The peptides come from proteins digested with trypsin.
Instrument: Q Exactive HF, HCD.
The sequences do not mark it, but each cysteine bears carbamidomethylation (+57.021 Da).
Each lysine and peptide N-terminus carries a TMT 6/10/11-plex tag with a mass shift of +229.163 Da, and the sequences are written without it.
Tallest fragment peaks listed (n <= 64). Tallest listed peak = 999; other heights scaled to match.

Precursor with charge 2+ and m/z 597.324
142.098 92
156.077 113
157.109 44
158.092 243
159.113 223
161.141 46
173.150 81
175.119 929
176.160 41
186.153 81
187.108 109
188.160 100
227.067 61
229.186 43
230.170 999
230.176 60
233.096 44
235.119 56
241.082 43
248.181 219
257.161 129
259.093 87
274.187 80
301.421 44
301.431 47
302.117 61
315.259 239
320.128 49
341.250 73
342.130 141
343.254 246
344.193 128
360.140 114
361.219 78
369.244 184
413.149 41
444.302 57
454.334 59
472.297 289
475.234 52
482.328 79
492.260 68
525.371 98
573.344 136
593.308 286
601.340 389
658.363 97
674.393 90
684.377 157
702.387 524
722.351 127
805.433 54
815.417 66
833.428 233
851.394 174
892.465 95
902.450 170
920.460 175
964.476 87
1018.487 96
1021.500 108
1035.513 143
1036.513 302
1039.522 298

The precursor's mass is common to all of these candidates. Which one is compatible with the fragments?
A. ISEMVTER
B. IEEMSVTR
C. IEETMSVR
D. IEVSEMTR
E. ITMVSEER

C, peptide IEETMSVR. b and y ions that find a matching peak: 3 for A, 7 for B, 13 for C, 5 for D and 4 for E.

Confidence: 99%
Interpreted peaks: 157.109 -> y1-H2O, 158.092 -> y1-NH3, 159.113 -> int SV-CO, 175.119 -> y1, 187.108 -> int SV, 230.170 -> intact tag, 233.096 -> int TM, 241.082 -> int EE-H2O, 257.161 -> y2-NH3, 259.093 -> int EE, 274.187 -> y2, 302.117 -> int TMS-H2O, 315.259 -> a1, 320.128 -> int TMS, 342.130 -> int EET-H2O, 343.254 -> b1, 344.193 -> y3-NH3, 360.140 -> int EET, 361.219 -> y3, 444.302 -> a2, 472.297 -> b2, 475.234 -> y4-NH3, 492.260 -> y4, 573.344 -> a3, 593.308 -> y5, 601.340 -> b3, 674.393 -> a4, 684.377 -> b4-H2O, 702.387 -> b4, 722.351 -> y6, 805.433 -> a5, 815.417 -> b5-H2O, 833.428 -> b5, 851.394 -> y7, 892.465 -> a6, 902.450 -> b6-H2O, 920.460 -> b6